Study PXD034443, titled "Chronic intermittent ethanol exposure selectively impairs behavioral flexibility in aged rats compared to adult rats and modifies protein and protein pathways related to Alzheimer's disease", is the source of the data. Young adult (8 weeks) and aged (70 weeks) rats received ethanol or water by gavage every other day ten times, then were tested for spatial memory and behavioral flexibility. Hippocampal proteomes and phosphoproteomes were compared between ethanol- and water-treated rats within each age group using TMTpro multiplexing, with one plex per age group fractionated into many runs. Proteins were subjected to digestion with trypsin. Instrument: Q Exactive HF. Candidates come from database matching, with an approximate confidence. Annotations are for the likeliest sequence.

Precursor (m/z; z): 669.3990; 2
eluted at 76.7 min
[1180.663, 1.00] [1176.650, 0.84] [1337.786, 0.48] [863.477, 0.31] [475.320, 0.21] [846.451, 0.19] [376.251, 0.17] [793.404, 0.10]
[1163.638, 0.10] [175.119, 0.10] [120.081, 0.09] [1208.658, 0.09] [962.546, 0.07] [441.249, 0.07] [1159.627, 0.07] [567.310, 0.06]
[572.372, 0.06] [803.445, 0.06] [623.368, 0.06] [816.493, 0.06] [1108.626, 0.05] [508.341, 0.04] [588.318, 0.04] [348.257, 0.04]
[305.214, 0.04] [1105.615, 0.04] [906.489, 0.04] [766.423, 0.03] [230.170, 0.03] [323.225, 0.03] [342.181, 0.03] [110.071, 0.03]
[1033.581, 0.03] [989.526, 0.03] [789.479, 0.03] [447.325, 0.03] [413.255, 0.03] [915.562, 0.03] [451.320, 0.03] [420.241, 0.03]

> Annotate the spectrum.
- 120.081: Imm-F
- 175.119: y1
- 305.214: intact tag
- 342.181: int. PPF
- 348.257: a1
- 376.251: b1
- 441.249: int. VPPF
- 447.325: a2
- 475.320: b2
- 572.372: b3
- 588.318: int. PPFVF
- 766.423: y6
- 816.493: b5
- 846.451: y7-NH3
- 863.477: y7
- 915.562: b6
- 962.546: y8
- 1337.786: precursor

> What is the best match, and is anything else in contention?
[+304.2071]-AVPPFVFTR
Estimated confidence: firm, 99%

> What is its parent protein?
Tumor suppressor 2, mitochondrial calcium regulator like 1 (Tusc2l1, A0ABK0M0E7), residues 58 to 66 (other genes whose proteins hold it: 1).

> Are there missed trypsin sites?
The peptide contains none.

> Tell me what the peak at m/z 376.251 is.
Assignment for m/z 376.251: b1, i.e. the first residue (A), charge 1+.

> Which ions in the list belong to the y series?
y1, y6, y7 and y8.